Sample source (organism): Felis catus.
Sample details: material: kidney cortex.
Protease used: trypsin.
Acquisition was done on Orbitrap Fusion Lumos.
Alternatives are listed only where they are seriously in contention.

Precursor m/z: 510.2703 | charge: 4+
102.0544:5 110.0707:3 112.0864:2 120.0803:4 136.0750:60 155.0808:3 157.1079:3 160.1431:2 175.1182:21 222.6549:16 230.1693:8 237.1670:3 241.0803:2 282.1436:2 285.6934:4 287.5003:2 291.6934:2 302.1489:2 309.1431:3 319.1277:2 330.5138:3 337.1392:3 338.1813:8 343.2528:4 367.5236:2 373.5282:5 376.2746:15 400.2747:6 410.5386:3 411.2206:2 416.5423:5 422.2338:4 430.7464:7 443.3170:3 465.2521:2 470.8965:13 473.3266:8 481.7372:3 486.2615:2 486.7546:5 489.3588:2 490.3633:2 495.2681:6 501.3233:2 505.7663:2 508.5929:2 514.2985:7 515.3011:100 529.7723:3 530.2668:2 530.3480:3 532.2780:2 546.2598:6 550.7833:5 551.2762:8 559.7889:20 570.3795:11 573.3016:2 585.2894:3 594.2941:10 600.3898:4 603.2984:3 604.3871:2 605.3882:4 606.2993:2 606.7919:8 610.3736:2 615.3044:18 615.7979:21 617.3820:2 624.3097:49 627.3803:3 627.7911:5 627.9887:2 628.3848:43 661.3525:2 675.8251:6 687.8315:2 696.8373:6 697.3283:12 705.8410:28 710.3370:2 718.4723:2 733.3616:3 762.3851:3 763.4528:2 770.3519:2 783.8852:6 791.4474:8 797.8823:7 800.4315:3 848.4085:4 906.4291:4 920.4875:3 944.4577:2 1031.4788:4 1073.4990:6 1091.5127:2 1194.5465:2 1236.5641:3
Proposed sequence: [TMT6plex]-LGDLYEEEMRELRR
ID confidence: high
PTMs: a TMT 6/10/11-plex tag on the N-terminus | Calculated mass: 2037.0516 Da | Explained intensity: 71% | Observed mass: 2037.052 Da | Residues whose order the peaks leave open: M9-R10, L12-R13
Ion assignments: imm(E) = 102.0544 | imm(R-NH3) = 112.0864 | imm(Y) = 136.0750 | y1-H2O = 157.1079 | y1 = 175.1182 | y3²⁺ = 222.6549 | whole tag = 230.1693 | y6³⁺ = 287.5003 | y7³⁺ = 330.5138 | b1 = 343.2528 | y8³⁺ = 373.5282 | b2 = 400.2747 | y9³⁺ = 416.5423 | y6-NH3²⁺ = 422.2338 | y6²⁺ = 430.7464 | y10³⁺ = 470.8965 | y7-H2O²⁺ = 486.2615 | y7-NH3²⁺ = 486.7546 | y7²⁺ = 495.2681 | p-H2O⁴⁺ = 505.7663 | y11³⁺ = 508.5929 | b3 = 515.3011 | y8-H2O²⁺ = 550.7833 | y8-NH3²⁺ = 551.2762 | y8²⁺ = 559.7889 | a4 = 600.3898 | b4-H2O = 610.3736 | y9-H2O²⁺ = 615.3044 | y9-NH3²⁺ = 615.7979 | y9²⁺ = 624.3097 | b4 = 628.3848 | y10-H2O²⁺ = 696.8373 | y10-NH3²⁺ = 697.3283 | y10²⁺ = 705.8410 | b10²⁺ = 733.3616 | y11²⁺ = 762.3851 | a5 = 763.4528 | b5 = 791.4474 | b11²⁺ = 797.8823 | y13²⁺ = 848.4085 | b6 = 920.4875